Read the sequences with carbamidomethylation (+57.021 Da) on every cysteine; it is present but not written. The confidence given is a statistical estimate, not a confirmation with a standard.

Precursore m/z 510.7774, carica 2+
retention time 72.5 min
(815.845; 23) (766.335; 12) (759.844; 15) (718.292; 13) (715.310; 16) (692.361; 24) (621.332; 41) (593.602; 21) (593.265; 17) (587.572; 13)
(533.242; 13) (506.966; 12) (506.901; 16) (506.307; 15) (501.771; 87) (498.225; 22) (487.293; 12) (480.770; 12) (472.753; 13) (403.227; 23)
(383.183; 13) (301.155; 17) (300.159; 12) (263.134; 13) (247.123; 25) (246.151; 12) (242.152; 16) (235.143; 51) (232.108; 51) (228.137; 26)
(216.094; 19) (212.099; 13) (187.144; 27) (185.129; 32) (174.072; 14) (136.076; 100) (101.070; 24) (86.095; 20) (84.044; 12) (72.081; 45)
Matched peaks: y2 = 246.151, y4 = 506.307, y5 = 621.332, y6 = 692.361, y7++ = 403.227, b2 = 216.094, b4-NH3 = 383.183, a1 = 101.070, p-H2O++ = 501.771, imm(Q-NH3) = 84.044, imm(L/I) = 86.095
Possible peptides:
1) QSLADLFAR	confident
Modifications: none | Molecular formula: C45H73N13O14 | Matched intensity: 30% | Bonds covered: 5 of 8 | Protein match: Glycine dehydrogenase (gcvP1, I3R783) | Protein positions: 61-69 | Taxon: Haloferax mediterranei | Observed mass: 1019.540 Da

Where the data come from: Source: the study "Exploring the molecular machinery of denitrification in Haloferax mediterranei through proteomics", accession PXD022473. Sampled organism(s): Haloferax mediterranei ATCC 33500. The sample: strain: R-4 (ATCC 33500); material: membrane fraction (detergent micelles); genotype: wild type; treatment: anaerobic with 50 mM nitrate (denitrifying); time: 6 days anaerobic incubation; medium: 20% salt water with 0.5% yeast extract; extract: Triton X-100 solubilised membrane proteins; method: reversed-phase peptide LC, positive ESI QTOF, Auto MS/MS. The proteins had been digested by trypsin. How were the ions fragmented? By CID.